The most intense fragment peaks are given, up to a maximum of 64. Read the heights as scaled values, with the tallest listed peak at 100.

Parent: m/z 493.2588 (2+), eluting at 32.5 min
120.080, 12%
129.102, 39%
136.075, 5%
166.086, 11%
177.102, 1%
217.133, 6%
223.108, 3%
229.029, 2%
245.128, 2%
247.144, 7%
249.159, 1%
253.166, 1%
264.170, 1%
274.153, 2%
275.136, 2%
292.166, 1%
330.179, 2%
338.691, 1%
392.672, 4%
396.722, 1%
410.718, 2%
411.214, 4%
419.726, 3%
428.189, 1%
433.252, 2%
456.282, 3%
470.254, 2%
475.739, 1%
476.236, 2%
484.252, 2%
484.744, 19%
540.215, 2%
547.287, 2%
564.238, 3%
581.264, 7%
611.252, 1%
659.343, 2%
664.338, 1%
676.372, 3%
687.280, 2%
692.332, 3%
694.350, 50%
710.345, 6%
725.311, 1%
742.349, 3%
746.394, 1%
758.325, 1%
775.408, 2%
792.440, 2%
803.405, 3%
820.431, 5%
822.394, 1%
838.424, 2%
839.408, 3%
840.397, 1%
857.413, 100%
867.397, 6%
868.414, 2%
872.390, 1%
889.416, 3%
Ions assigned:
m/z 166.086: y1
m/z 223.108: y2
m/z 581.264: y5
m/z 694.350: y6
m/z 857.413: y7
m/z 292.166: b2
m/z 676.372: b5
m/z 338.691: b5^2
m/z 820.431: b7
m/z 410.718: b7^2
m/z 564.238: y5-17
m/z 839.408: y7-18
m/z 840.397: y7-17
m/z 274.153: b2-18
m/z 275.136: b2-17
m/z 659.343: b5-17
m/z 330.179: b5-17^2
m/z 803.405: b7-17
m/z 264.170: a2
m/z 484.252: p-18^2
m/z 484.744: p-17^2
m/z 433.252: internal-YLR
m/z 120.080: immonium F
m/z 136.075: immonium Y
Ranked matches:
  KYLRDSGF (confidence 99%)
Modifications: none
Calculated mass: 984.5029 Da
Precursor error: +0.2 ppm
Matched intensity: 66%
Cleavages seen: 6 of 7
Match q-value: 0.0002
Taxon: Homo sapiens

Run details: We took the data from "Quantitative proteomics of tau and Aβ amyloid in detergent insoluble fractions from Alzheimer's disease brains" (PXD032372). Sample species: Homo sapiens. The sample: material: frontal cortex; clinical group: Alzheimer's disease. The proteins were cleaved with Lys-N. Instrument: Orbitrap Eclipse, HCD.